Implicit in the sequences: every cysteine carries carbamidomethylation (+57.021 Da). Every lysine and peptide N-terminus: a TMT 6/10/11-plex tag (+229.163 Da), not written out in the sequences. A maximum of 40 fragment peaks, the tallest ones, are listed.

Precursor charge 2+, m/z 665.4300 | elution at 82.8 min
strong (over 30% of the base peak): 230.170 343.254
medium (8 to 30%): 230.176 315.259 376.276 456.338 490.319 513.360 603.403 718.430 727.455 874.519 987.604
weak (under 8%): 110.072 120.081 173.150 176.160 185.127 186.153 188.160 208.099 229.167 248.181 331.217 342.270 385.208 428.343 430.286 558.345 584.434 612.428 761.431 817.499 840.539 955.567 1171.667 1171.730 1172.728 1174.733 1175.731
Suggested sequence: IIGVDINK
Match probability: 99%
Could also be: none
Chemical formula: C55[13C]8H110N12[15N]2O16
Calculated monoisotopic mass: 1328.8433 Da
Error: +1.6 ppm
Intensity explained: 77%
Bonds covered: 7 of 7
Protein's organism: Homo sapiens
Precursor neutral mass: 1328.845 Da
Order not fixed by the main ion series: none
Ions assigned: 376.28: y1, 490.32: y2, 603.40: y3, 718.43: y4, 817.50: y5, 874.52: y6, 987.60: y7, 343.25: b1, 456.34: b2, 513.36: b3, 612.43: b4, 727.46: b5, 840.54: b6, 315.26: a1, 428.34: a2, 584.43: a4, 385.21: int IGVD, 230.17: whole tag

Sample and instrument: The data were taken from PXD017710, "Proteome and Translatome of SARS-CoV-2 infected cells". organism=Homo sapiens. Conditions of this sample: run type: fraction series; material: cells; fraction: 6. Cleaved with trypsin. Acquisition details: instrument Q Exactive HF, fragmentation HCD.